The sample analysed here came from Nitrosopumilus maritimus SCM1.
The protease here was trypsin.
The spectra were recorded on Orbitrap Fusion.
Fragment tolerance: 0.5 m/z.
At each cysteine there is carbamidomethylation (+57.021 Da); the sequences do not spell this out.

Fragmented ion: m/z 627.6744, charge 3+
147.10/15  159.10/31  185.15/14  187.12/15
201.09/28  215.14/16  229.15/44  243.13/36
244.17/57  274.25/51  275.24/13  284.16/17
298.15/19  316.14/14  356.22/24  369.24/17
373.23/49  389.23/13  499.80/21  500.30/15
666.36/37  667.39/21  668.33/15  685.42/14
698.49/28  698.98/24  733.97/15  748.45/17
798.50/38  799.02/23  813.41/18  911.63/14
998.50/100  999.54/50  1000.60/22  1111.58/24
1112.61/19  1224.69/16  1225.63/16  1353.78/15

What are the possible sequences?
IDSVLELLPYHLDPEK
Est. probability: 0.99

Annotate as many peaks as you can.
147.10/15 [y1]  159.10/31 [n/a]  185.15/14 [n/a]  187.12/15 [y3²⁺]
201.09/28 [a2]  215.14/16 [n/a]  229.15/44 [b2]  243.13/36 [n/a]
244.17/57 [n/a]  274.25/51 [n/a]  275.24/13 [n/a]  284.16/17 [n/a]
298.15/19 [b3-H2O]  316.14/14 [b3]  356.22/24 [y3-NH3]  369.24/17 [n/a]
373.23/49 [y3]  389.23/13 [n/a]  499.80/21 [y8²⁺]  500.30/15 [n/a]
666.36/37 [n/a]  667.39/21 [n/a]  668.33/15 [n/a]  685.42/14 [n/a]
698.49/28 [n/a]  698.98/24 [n/a]  733.97/15 [y12²⁺]  748.45/17 [n/a]
798.50/38 [n/a]  799.02/23 [n/a]  813.41/18 [n/a]  911.63/14 [n/a]
998.50/100 [y8]  999.54/50 [y8 iso1]  1000.60/22 [n/a]  1111.58/24 [y9]
1112.61/19 [y9 iso1]  1224.69/16 [y10]  1225.63/16 [n/a]  1353.78/15 [y11]

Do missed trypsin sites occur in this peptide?
It has none.

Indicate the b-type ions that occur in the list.
b2 and b3.